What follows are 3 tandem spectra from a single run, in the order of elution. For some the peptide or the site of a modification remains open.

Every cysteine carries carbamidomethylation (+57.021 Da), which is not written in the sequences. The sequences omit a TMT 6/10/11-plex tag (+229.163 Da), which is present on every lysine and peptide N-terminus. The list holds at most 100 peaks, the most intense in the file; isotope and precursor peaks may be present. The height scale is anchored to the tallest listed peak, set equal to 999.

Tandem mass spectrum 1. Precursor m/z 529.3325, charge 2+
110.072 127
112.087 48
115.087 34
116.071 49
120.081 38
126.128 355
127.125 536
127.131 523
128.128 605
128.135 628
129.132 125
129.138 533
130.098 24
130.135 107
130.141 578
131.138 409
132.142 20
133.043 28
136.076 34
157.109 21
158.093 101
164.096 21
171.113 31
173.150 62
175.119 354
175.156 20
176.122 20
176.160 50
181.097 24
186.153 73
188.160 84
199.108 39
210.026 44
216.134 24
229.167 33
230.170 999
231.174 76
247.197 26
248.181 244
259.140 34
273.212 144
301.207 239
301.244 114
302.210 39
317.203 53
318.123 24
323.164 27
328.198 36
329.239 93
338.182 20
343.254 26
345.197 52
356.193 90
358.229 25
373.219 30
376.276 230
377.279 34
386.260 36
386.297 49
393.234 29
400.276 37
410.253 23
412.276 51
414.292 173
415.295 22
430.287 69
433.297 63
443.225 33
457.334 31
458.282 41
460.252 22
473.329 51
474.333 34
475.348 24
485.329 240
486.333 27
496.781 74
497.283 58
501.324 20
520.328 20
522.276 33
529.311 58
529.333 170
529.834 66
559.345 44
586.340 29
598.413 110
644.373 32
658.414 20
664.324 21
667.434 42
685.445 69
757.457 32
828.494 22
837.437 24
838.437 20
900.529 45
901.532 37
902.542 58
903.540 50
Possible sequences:
- ALALSPTR, probability 90%
Mods: only the fixed ones; Calculated monoisotopic mass: 1056.6494 Da
Labelled peaks:
* 230.170 = whole tag
* 128.135 = reporter
* 128.128 = reporter
* 130.141 = reporter
* 127.125 = reporter
* 129.138 = reporter
* 127.131 = reporter
* 131.138 = reporter
* 126.128 = reporter
* 175.119 = y1
* 485.329 = b3
* 301.207 = b1
* 414.292 = b2
* 529.333 = precursor^2
* 273.212 = a1
* 129.132 = reporter
* 598.413 = b4
* 130.135 = reporter
* 158.093 = y1-NH3
* 356.193 = y3-NH3
* 231.174 = whole tag iso1
* 685.445 = b5
* 529.834 = precursor^2 iso1
* 386.297 = a2
* 112.087 = Imm-R-NH3
* 667.434 = b5-H2O
* 302.210 = b1 iso1
* 259.140 = y2-NH3
* 443.225 = y4-NH3
* 757.457 = y7
* 644.373 = y6
* 457.334 = a3
* 373.219 = y3
* 486.333 = b3 iso1
* 460.252 = y4
* 415.295 = b2 iso1
* 157.109 = y1-H2O
* 176.122 = y1 iso1
* 520.328 = precursor-H2O^2
* 132.142 = reporter iso1

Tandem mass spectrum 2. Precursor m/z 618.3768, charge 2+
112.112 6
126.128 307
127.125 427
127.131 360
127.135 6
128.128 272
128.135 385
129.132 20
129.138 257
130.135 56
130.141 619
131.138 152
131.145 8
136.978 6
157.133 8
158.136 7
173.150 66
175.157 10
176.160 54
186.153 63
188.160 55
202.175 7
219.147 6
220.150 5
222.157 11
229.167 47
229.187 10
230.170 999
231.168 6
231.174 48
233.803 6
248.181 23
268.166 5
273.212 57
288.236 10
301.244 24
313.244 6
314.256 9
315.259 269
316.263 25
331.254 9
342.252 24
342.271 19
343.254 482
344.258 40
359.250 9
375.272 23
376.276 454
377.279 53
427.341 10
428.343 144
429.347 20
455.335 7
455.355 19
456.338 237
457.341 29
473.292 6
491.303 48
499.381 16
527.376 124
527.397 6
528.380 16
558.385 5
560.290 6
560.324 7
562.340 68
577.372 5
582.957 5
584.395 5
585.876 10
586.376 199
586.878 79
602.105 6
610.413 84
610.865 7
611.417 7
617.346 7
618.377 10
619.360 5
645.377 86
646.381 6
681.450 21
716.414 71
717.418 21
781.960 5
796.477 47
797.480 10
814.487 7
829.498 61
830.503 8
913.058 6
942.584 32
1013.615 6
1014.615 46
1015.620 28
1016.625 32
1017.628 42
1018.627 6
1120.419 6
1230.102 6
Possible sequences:
- LIAM[Oxidation]ADK, probability 75%
Labelled peaks:
* 230.170 = whole tag
* 130.141 = reporter
* 343.254 = b1
* 376.276 = y1
* 127.125 = reporter
* 128.135 = reporter
* 127.131 = reporter
* 126.128 = reporter
* 128.128 = reporter
* 315.259 = a1
* 129.138 = reporter
* 456.338 = b2
* 586.376 = precursor-CH4SO^2
* 131.138 = reporter
* 428.343 = a2
* 527.376 = b3
* 645.377 = y4-CH4SO
* 610.413 = b4-CH4SO
* 586.878 = precursor-CH4SO^2 iso1
* 716.414 = y5-CH4SO
* 562.340 = y3
* 829.498 = y6-CH4SO
* 130.135 = reporter
* 377.279 = y1 iso1
* 491.303 = y2
* 231.174 = whole tag iso1
* 796.477 = b6-CH4SO
* 344.258 = b1 iso1
* 457.341 = b2 iso1
* 316.263 = a1 iso1
* 681.450 = b5-CH4SO
* 717.418 = y5-CH4SO iso1
* 429.347 = a2 iso1
* 129.132 = reporter
* 528.380 = b3 iso1
* 499.381 = a3
* 797.480 = b6-CH4SO iso1
* 618.377 = precursor^2
* 359.250 = y1-NH3
* 830.503 = y6-CH4SO iso1
* 131.145 = reporter
* 611.417 = b4-CH4SO iso1
* 473.292 = y2-H2O
* 646.381 = y4-CH4SO iso1
* 127.135 = reporter

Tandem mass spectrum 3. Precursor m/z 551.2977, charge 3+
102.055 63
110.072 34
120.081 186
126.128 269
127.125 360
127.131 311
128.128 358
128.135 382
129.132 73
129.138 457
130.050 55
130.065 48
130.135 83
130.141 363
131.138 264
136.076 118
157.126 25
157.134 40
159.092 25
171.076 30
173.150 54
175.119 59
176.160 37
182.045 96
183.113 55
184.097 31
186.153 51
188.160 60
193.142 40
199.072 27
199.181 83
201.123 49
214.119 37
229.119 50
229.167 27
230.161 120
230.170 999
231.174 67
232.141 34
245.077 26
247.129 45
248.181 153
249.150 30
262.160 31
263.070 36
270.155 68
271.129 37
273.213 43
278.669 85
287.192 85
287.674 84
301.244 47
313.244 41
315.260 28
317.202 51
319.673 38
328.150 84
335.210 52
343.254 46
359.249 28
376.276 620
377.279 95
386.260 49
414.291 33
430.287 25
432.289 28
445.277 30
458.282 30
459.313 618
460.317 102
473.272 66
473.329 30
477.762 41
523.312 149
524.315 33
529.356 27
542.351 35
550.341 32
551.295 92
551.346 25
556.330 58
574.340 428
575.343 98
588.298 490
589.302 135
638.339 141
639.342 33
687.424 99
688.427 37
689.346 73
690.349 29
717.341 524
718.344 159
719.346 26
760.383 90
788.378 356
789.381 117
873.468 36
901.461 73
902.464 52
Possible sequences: no confident match

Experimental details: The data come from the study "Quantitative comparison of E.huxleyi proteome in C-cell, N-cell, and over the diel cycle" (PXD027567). The sample analysed here came from Emiliania huxleyi. Protease used: trypsin. Tandem mass spectra were obtained on Q Exactive HF by means of HCD fragmentation.